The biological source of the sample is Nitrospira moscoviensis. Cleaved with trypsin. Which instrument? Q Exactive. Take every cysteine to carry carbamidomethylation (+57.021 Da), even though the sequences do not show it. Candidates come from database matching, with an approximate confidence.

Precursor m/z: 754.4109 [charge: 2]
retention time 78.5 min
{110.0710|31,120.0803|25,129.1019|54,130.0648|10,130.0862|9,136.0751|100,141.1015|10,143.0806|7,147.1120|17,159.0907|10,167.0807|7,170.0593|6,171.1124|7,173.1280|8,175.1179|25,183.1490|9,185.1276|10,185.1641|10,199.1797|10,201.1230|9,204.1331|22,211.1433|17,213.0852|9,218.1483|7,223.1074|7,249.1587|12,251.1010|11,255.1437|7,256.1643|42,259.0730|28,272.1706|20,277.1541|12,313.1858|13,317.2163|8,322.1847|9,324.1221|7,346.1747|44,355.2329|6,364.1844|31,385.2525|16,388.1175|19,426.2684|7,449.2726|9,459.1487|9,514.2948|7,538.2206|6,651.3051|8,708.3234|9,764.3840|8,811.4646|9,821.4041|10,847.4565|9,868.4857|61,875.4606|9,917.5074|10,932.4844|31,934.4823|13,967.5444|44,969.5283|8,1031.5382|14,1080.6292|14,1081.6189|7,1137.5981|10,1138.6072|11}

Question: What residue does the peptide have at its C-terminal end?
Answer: R, arginine.

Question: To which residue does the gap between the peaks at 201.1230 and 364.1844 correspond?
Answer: The gap equals 163.0614 and corresponds to tyrosine (Y), which has a residue mass of 163.0633.

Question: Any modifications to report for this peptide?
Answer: Yes, modified as follows: oxidation on M8.

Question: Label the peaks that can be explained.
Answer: imm. Y 136.0751; y8-CH4SO 868.4857; b3-H2O 346.1747; y8 932.4844; b3 364.1844; y1 175.1179; y2 272.1706; y3 385.2525; y9 1031.5382; y10-CH4SO 1080.6292; b2 201.1230; y7 875.4606; y7-CH4SO 811.4646; a2 173.1280; y2-NH3 255.1437; y4 514.2948

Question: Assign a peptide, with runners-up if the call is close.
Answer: LSYLVGTM[+15.9949]IELPR, probability 99%

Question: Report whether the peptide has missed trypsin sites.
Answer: Count: 0.

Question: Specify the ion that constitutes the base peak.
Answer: m/z 136.0751 is assigned as imm. Y, that is, the immonium ion of tyrosine.

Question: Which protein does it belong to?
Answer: Pyruvate, phosphate dikinase (ppdK, A0A0K2GF53), residues 761 to 773.